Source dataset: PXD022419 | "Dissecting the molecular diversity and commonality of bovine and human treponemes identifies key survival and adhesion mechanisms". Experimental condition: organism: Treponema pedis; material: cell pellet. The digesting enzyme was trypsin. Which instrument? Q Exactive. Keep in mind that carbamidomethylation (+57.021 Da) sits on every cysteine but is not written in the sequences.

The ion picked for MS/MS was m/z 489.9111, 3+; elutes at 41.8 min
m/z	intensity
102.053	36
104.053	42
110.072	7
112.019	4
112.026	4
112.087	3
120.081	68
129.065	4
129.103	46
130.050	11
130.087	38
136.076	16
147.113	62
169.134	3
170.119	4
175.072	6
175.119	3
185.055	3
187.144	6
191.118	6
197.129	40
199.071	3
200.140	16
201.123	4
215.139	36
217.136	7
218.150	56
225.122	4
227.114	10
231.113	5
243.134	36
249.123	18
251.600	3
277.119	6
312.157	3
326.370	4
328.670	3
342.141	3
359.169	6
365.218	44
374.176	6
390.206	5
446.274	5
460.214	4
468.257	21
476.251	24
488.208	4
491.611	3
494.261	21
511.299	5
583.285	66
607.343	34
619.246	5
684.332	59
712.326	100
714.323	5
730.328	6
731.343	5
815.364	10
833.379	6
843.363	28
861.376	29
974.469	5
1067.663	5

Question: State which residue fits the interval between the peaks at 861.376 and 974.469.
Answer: The match is leucine or isoleucine (L/I): gap 113.093, residue mass 113.084.

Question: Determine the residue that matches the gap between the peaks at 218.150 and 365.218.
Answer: A gap of 147.068 fits phenylalanine (F), residue mass 147.068.

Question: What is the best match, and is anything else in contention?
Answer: ELSRDEMLEFAK, secure

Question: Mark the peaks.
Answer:
m/z 147.113: y_1
m/z 218.150: y_2
m/z 365.218: y_3
m/z 494.261: y_4
m/z 607.343: y_5
m/z 243.134: b_2
m/z 730.328: b_6
m/z 861.376: b_7
m/z 974.469: b_8
m/z 129.103: y_1-H2O
m/z 130.087: y_1-NH3
m/z 200.140: y_2-H2O
m/z 201.123: y_2-NH3
m/z 476.251: y_4-H2O
m/z 225.122: b_2-H2O
m/z 312.157: b_3-H2O
m/z 468.257: b_4-H2O
m/z 583.285: b_5-H2O
m/z 712.326: b_6-H2O
m/z 843.363: b_7-H2O
m/z 102.053: a_1
m/z 215.139: a_2
m/z 833.379: a_7
m/z 249.123: int EF-CO
m/z 277.119: int EF
m/z 359.169: int SRD
m/z 374.176: int EML
m/z 390.206: int LEF
m/z 488.208: int SRDE
m/z 104.053: imm(M)
m/z 112.087: imm(R-NH3)
m/z 120.081: imm(F)

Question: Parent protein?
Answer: Carboxyl-terminal protease (TPE_1680, S5ZNK7, Treponema pedis), residues 406 to 417.

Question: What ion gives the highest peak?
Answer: The peak at m/z 712.326 belongs to b_6-H2O, i.e. the first 6 residues (ELSRDE), charge 1+ after loss of water.

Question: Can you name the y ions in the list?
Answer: y1, y2, y3, y4 and y5.

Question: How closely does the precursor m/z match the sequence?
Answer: The calculated m/z equals 489.9098; accordingly, the error equals +2.7 ppm.